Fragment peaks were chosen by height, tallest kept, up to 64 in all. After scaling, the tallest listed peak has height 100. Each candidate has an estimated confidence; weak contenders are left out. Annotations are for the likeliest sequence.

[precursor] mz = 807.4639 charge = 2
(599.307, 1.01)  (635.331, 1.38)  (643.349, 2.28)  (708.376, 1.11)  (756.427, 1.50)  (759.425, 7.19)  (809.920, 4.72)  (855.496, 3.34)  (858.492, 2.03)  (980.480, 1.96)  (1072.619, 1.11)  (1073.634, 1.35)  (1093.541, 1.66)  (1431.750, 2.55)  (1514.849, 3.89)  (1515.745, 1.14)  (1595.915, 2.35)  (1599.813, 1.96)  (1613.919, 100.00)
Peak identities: 759.425 [y7]; 858.492 [y8]; 1072.619 [y10]; 1514.849 [y13]; 643.349 [b5]; 756.427 [b6]; 855.496 [b7]; 1613.919 [p]
Sequence: VPMK(hib)TLVPATETIK
Assignment confidence: 35%
Next best: another sequence or form, probability 65%
Neutral mass: 1612.913 Da

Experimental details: The origin of the sample is Mus musculus. Conditions of this sample: material: kidney. Enzymatic digestion was performed using trypsin. The mass spectrometer was timsTOF Pro. The peak lists were processed by MaxQuant, which moves fragments of known charge to their 1+ m/z.